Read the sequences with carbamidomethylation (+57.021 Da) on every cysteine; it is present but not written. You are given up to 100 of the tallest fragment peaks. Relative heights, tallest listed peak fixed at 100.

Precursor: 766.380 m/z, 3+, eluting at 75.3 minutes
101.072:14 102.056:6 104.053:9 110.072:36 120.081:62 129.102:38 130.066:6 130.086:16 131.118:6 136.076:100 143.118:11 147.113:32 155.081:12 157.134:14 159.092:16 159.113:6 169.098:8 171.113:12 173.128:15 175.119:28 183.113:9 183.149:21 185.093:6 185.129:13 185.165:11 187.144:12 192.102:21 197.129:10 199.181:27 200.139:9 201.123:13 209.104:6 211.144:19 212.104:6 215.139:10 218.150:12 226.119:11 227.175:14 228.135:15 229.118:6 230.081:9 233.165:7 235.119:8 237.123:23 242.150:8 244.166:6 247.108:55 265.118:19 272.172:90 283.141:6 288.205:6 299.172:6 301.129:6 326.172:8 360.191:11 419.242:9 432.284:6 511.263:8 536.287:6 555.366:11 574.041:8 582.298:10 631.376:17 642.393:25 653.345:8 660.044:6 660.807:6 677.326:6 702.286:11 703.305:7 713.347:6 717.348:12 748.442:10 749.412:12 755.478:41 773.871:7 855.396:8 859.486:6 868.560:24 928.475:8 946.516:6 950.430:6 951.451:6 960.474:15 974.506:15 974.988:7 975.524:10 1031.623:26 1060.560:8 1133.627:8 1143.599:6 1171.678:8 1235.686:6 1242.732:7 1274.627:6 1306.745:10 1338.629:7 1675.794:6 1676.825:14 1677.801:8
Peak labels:
147.113 → y1
218.150 → y2
432.284 → y4
631.376 → y6
859.486 → y8
946.516 → y9
1060.560 → y11
1338.629 → y13
773.871 → y15^2
855.396 → y16^2
960.474 → y18^2
265.118 → b2
129.102 → y1-18
130.086 → y1-17
200.139 → y2-18
201.123 → y2-17
1143.599 → y12-64
928.475 → y18-64^2
247.108 → b2-18
360.191 → b3-18
237.123 → a2
299.172 → internal VAQ
511.263 → internal PLYH
713.347 → internal PLYHAM
101.072 → immonium Q
102.056 → immonium E
104.053 → immonium M
110.072 → immonium H
136.076 → immonium Y
Leading candidate: YTLPLYHAMM(ox)GGSEVAQTLAK - 0.60 / YTLPLYHAM(ox)MGGSEVAQTLAK - 0.40
Protein's organism: Homo sapiens

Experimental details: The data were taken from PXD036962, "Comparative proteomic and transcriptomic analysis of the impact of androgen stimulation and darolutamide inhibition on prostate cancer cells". This sample is of Homo sapiens origin. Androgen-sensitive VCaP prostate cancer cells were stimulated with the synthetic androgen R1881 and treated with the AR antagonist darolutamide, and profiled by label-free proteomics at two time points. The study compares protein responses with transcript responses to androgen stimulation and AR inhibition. The sample: strain: VCaP; material: prostate cancer cell line. Proteolytic enzyme: trypsin. These are HCD spectra acquired on Q Exactive Plus.